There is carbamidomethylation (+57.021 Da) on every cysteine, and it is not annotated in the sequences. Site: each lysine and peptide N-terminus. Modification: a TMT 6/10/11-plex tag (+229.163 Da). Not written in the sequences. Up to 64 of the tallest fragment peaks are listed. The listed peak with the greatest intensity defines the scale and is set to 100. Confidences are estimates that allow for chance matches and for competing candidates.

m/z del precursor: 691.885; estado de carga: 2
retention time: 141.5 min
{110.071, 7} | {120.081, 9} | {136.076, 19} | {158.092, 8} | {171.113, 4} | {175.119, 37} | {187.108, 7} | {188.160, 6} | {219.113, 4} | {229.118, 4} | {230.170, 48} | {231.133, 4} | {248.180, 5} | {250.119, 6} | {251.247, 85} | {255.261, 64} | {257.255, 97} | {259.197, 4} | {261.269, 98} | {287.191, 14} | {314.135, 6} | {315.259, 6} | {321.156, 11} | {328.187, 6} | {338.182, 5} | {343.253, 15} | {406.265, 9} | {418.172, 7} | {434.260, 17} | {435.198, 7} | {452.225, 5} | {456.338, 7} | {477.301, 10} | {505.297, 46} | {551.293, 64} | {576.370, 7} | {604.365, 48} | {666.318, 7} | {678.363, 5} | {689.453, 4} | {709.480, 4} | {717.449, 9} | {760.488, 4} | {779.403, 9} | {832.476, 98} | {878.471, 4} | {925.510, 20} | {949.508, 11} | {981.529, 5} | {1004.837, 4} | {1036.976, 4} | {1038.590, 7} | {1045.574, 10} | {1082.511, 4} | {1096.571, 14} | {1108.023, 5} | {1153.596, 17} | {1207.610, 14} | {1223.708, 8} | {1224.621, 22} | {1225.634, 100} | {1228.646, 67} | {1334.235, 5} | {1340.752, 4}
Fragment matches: 175.119 -> y1 +R; 338.182 -> y2 +Y; 452.225 -> y3 +N; 551.293 -> y4 +V; 666.318 -> y5 +D; 779.403 -> y6 +L; 878.471 -> y7 +V; 949.508 -> y8 +A; 1096.571 -> y9 +F; 287.191 -> b1 +G; 434.260 -> b2 +F; 505.297 -> b3 +A; 604.365 -> b4 +V; 717.449 -> b5 +L; 832.476 -> b6 +D; 158.092 -> y1-NH3; 321.156 -> y2-NH3; 435.198 -> y3-NH3; 259.197 -> a1; 406.265 -> a2; 477.301 -> a3; 576.370 -> a4; 689.453 -> a5; 328.187 -> int(VLD); 120.081 -> imm. F; 136.076 -> imm. Y; 230.170 -> cleaved tag
ID: GFAVLDVNYR (confidence 0.99)
Chemical formula: C61[13C]4H100N15[15N]O17
Share of listed intensity explained: 42%
Backbone bonds with an ion: 9 of 9
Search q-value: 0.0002
Source protein: Peptidase S9 prolyl oligopeptidase catalytic domain-containing protein (MGAL_10B015436, A0A8B6CZV8)
Measured neutral mass: 1381.755 Da

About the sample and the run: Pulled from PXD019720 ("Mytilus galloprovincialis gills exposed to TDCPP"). Biological source: Mytilus galloprovincialis. Conditions of this sample: run type: fraction series; material: gills; mixed conditions: control, solvent control (acetone) and TDCPP 10 µg/L at 7 and 28 days; extract: high pH reversed-phase peptide fraction; fraction: fraction 6. Protease: trypsin. The instrument in this experiment was LTQ Orbitrap Elite.